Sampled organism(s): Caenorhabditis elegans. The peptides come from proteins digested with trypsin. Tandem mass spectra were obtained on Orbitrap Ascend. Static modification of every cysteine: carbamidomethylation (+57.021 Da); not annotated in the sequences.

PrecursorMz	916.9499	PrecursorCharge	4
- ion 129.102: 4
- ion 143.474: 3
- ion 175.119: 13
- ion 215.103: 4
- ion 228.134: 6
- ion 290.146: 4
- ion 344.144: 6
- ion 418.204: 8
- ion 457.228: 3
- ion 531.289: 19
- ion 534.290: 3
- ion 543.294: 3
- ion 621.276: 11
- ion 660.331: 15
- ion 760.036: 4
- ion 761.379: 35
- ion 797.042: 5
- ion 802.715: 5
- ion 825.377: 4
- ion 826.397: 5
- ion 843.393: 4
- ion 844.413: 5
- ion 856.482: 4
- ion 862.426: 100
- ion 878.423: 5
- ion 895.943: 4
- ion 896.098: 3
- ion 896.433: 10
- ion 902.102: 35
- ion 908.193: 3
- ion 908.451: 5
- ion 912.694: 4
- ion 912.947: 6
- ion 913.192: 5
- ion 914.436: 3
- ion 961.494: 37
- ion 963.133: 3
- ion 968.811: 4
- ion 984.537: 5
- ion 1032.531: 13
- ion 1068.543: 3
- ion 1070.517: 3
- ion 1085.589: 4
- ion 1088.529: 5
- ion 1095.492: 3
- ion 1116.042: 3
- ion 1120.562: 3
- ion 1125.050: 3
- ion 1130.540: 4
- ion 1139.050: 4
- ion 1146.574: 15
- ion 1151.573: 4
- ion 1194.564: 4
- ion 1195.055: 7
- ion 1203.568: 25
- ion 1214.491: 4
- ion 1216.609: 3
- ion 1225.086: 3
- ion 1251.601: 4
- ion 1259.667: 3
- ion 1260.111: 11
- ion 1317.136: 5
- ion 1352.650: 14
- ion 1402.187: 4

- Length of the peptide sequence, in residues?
  Residue count: 32.

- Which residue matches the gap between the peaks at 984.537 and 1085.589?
  It works out to 101.052, which fits threonine (T) (residue mass 101.048).

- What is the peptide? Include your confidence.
  VDELKGTLQTMM[+15.9949]AENIRDNTELNAVTTELQDR
ID confidence: 95%

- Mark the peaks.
  y1+	175.119
y2+	290.146
y3+	418.204
y4+	531.289
y5+	660.331
y6+	761.379
y7+	862.426
y8+	961.494
y9+	1032.531
y10+	1146.574
y11+	1259.667
y19++	1116.042
y20++	1151.573
y21++	1225.086
b2+	215.103
b3+	344.144
b4+	457.228
b8+	856.482
b9+	984.537
b10+	1085.589
b10++	543.294
b16++	895.943
b19++	1088.529
b20++	1139.050
b21++	1203.568
b21+++	802.715
b22++	1260.111
b23++	1317.136
b23+++	878.423
b24++	1352.650
b24+++	902.102
b25++	1402.187
b26+++	968.811
y7-H2O+	844.413
b10-H2O++	534.290
b20-NH3++	1130.540
b21-H2O++	1194.564
b21-NH3++	1195.055
b22-NH3++	1251.601
p-NH3++++	912.694
internal NI	228.134
p-NH3++++ 13C	912.947
p-NH3++++ 13C2	913.192

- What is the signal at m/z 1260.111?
  m/z 1260.111 represents b22++, namely the first 22 residues (VDELKGTLQTMMAENIRDNTEL), charge 2+.

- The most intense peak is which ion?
  m/z 862.426, ion y7+, the last 7 residues (TTELQDR), charge 1+.

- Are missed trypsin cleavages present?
  Missed cleavages: 2; C-terminal to K5 and R17.

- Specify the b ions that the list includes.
  b2, b3, b4, b8, b9, b10, b16, b19, b20, b21, b22, b23, b24, b25 and b26.